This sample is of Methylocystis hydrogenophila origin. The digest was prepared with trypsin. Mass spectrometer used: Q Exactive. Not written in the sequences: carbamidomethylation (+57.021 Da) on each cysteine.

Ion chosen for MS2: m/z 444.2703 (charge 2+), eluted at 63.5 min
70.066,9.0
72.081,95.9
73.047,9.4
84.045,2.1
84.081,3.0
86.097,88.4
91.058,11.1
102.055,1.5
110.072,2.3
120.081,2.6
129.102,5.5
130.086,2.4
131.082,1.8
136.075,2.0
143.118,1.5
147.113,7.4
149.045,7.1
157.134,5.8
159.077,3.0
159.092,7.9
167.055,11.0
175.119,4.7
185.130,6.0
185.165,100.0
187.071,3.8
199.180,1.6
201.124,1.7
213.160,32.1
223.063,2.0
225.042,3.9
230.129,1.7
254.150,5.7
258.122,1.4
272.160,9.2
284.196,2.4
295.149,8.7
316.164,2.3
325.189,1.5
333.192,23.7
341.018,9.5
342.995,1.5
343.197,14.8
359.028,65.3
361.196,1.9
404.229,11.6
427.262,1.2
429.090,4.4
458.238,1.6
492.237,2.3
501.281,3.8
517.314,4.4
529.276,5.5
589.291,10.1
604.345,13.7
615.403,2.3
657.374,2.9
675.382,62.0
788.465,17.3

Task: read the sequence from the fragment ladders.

Precursor record: m/z 444.2703 | charge 2+ | neutral mass 886.526 Da.

Reading the y ions from the C-terminus, with water plus a proton (19.018) as the start:
y1 147.113: +128.095 = K
y2 333.192: +186.079 = W
y3 404.229: +71.037 = A
y4 517.314: +113.085 = L/I
y5 604.345: +87.031 = S
y6 675.382: +71.037 = A
y7 788.465: +113.083 = L/I
Step from the last y ion to MH+: 99.07 = V

b ladder, starting at 1.007 for a proton, read from the N-terminus:
b2 213.160: +212.153 = a gap that may be L/I + V (this step gives no order)
b3 284.196: +71.036 = A

Matched to VLASLAWK, 886.528 Da calc. These steps cannot tell L from I.

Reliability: 99%
Explained peaks: 72.081 is immonium V, 84.081 is immonium K-NH3, 86.097 is immonium L/I, 129.102 is y1-H2O, 130.086 is y1-NH3, 131.082 is internal AS-CO, 147.113 is y1, 157.134 is internal LA-CO, 159.077 is internal AS, 159.092 is immonium W, 185.130 is internal LA, 185.165 is a2, 201.124 is internal SL, 213.160 is b2, 230.129 is internal AW-CO, 254.150 is internal LAS-H2O, 258.122 is internal AW, 272.160 is internal LAS, 284.196 is b3, 316.164 is y2-NH3, 333.192 is y2, 343.197 is internal ASLA, 404.229 is y3, 458.238 is internal SLAW, 517.314 is y4, 604.345 is y5, 657.374 is y6-H2O, 675.382 is y6, 788.465 is y7